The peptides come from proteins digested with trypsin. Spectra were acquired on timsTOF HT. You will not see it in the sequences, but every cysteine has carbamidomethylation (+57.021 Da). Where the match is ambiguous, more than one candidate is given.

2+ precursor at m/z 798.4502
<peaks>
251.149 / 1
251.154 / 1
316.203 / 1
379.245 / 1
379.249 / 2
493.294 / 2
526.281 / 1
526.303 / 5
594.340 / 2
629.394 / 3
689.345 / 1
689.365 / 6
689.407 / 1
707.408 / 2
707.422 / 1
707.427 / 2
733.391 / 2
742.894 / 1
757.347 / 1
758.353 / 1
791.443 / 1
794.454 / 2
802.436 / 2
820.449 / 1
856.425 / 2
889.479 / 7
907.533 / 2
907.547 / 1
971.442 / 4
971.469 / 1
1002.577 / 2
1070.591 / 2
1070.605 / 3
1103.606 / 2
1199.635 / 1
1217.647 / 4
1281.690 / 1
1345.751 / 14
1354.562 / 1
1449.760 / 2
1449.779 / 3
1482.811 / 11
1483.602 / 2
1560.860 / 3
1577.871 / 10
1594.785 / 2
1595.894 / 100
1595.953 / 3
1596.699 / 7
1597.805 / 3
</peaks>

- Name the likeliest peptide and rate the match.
  IHKNTISIYPNPAK (0.99)

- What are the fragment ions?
  526.303 y5 | 689.365 y6 | 802.436 y7 | 889.479 y8 | 1002.577 y9 | 1103.606 y10 | 1217.647 y11 | 1345.751 y12 | 1482.811 y13 | 251.149 b2 | 379.245 b3 | 493.294 b4 | 594.340 b5 | 707.422 b6 | 794.454 b7 | 907.533 b8 | 1070.605 b9 | 1281.690 b11 | 1449.779 b13 | 1199.635 y11-H2O | 733.391 y13-NH3²⁺ | 689.407 b6-H2O | 1595.894 p

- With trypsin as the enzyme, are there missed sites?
  1 missed, following K3.

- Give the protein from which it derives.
  T9SS C-terminal target domain-containing protein (D1632_13315, A0A3M7L9C6), residues 798 to 811.

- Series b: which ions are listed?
  b2, b3, b4, b5, b6, b7, b8, b9, b11 and b13.